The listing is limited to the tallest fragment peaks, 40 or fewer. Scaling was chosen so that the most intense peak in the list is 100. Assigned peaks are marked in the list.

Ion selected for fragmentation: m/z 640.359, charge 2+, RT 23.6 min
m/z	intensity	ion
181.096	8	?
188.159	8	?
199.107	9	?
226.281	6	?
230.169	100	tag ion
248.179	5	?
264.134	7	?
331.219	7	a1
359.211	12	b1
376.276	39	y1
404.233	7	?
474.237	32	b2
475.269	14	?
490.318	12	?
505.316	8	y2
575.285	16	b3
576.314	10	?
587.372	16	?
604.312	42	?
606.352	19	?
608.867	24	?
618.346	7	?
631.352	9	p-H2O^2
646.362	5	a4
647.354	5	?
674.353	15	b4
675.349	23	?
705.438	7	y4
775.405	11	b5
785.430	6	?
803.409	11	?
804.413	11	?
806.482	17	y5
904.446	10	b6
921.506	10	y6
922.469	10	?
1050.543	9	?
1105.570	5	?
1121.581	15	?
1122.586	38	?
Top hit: [TMT6plex]-EDTVTEK[TMT6plex]
Confidence: very high
Modifications: a TMT 6/10/11-plex tag on the N-terminus and a TMT 6/10/11-plex tag on K7 | Formula: C49[13C]8H96N10[15N]2O20 | Theoretical neutral mass: 1278.7073 Da | Matched intensity: 48% | Cleavages seen: 6 of 6 | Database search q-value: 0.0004 | Protein match: Ubiquitin-conjugating enzyme E2 variant 3 (UEVLD, Q8IX04) | Position in protein: 448-454 | Organism: Homo sapiens | Measured neutral mass: 1278.703 Da

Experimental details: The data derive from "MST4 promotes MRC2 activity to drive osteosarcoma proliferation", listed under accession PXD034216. The sample was prepared from Homo sapiens. Cell pellets lysed in SDT buffer, FASP trypsin digestion, TMT 6-plex labelling, high-pH reverse-phase fractionation, nanoLC C18 separation, Orbitrap data-dependent top10 HCD acquisition in positive mode. Conditions of this sample: strain: SaOS-2; material: osteosarcoma cells; tmt mix: MST4 overexpression and empty vector control, three replicates each. The protease here was trypsin. Acquisition: HCD on Orbitrap Fusion.